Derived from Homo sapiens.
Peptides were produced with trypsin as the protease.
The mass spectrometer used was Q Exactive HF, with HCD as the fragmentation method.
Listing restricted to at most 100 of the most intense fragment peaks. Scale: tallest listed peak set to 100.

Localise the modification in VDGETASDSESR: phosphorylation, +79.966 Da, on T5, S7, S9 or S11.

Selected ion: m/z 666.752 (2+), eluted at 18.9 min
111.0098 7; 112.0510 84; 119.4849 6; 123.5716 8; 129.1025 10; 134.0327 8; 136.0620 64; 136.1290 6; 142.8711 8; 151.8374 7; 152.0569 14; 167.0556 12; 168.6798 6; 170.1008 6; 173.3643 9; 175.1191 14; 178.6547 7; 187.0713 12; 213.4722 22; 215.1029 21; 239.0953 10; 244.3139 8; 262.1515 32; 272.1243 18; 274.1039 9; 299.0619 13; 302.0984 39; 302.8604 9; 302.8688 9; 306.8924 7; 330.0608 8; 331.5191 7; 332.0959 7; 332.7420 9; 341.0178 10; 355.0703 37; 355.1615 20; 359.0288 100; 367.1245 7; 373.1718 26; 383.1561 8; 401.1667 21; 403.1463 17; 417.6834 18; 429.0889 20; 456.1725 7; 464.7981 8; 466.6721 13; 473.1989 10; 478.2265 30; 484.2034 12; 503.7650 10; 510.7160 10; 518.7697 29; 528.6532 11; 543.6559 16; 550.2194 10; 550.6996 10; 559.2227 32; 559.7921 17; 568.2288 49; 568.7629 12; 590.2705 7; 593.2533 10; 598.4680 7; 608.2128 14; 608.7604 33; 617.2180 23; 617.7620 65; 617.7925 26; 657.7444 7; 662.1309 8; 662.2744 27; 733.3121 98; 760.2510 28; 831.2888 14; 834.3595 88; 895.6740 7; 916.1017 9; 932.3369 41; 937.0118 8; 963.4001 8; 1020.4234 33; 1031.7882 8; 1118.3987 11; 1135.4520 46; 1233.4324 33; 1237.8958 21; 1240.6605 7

The modification must be on S7, not on T5, to fit y6 at 760.2510 and y7 at 831.2888. Ion evidence (y4 at 478.2265 and y5 at 593.2533) fits S7, not S9. The signal assigned to y2 at 262.1515, y4 at 478.2265 and y5 at 593.2533 is compatible with S7 and not with S11. It is on S7, making the peptide VDGETAS(ph)DSESR.

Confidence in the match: firm
Explained peaks: 733.3121 y7-H3PO4, 834.3595 y8-H3PO4, 617.7620 precursor-H3PO4^2+, 568.2288 y11-H3PO4^2+, 1135.4520 y11-H3PO4, 932.3369 y8, 302.0984 int. DGE, 1020.4234 y10-H3PO4, 1233.4324 y11, 262.1515 y2, 478.2265 y4, 760.2510 y6, 662.2744 y6-H3PO4, 373.1718 a4, 617.2180 y11^2+, 401.1667 b4, 215.1029 b2, 417.6834 y8-H3PO4^2+, 272.1243 b3, 403.1463 int. DGET, 831.2888 y7, 175.1191 y1, 608.2128 y11-H2O^2+, 466.6721 y8^2+, 187.0713 int. GE, 484.2034 b5-H2O, 1118.3987 y10, 550.6996 y10-H2O^2+, 510.7160 y10-H3PO4^2+, 593.2533 y5, 383.1561 b4-H2O, 963.4001 y9-H3PO4, 657.7444 precursor-H2O^2+